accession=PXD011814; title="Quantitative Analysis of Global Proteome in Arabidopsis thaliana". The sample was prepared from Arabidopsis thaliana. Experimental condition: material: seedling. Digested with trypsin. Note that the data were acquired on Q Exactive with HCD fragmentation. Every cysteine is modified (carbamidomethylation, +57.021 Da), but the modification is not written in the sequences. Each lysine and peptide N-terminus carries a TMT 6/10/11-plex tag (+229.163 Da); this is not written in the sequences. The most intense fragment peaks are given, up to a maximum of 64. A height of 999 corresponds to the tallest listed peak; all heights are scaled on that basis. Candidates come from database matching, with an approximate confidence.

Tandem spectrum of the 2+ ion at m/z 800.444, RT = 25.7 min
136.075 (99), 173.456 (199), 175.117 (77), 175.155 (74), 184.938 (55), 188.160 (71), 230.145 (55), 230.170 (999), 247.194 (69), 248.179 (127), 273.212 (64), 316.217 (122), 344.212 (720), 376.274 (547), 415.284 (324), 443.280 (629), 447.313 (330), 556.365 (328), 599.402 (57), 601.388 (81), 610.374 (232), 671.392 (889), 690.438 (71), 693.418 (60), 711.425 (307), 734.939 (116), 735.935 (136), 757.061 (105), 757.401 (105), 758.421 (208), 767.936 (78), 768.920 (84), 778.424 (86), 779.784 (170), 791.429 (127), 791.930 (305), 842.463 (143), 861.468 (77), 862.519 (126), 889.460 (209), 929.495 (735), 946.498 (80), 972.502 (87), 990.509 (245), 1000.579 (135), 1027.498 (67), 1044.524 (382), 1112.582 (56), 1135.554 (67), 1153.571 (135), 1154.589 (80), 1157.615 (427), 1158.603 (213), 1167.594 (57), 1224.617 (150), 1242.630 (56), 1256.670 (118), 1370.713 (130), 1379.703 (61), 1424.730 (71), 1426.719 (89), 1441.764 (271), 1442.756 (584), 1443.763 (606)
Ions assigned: y(1) +K = 376.27; y(2) +A = 447.31; y(3) +Y = 610.37; y(4) +T = 711.43; y(5) +M = 842.46; y(6) +S = 929.50; y(7) +D = 1044.52; y(8) +I = 1157.62; y(9) +V = 1256.67; b(1) +N = 344.21; b(2) +V = 443.28; b(3) +I = 556.37; b(4) +D = 671.39; b(5) +S = 758.42; b(6) +M = 889.46; b(7) +T = 990.51; b(8) +Y = 1153.57; b(9) +A = 1224.62; y(4)-H2O = 693.42; y(7)-NH3 = 1027.50; b(7)-H2O = 972.50; b(8)-H2O = 1135.55; a(1) = 316.22; a(2) = 415.28; a(6) = 861.47; parent-H2O^2+ = 791.43; parent-NH3^2+ = 791.93; Y immonium = 136.08; whole tag = 230.17
Proposed sequence: NVIDSMTYAK - high
PTMs: only the fixed ones | Elemental formula: C65[13C]8H120N14[15N]2O21S | Monoisotopic mass: 1598.8744 Da | Share of listed intensity explained: 67% | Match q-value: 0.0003 | Observed mass: 1598.873 Da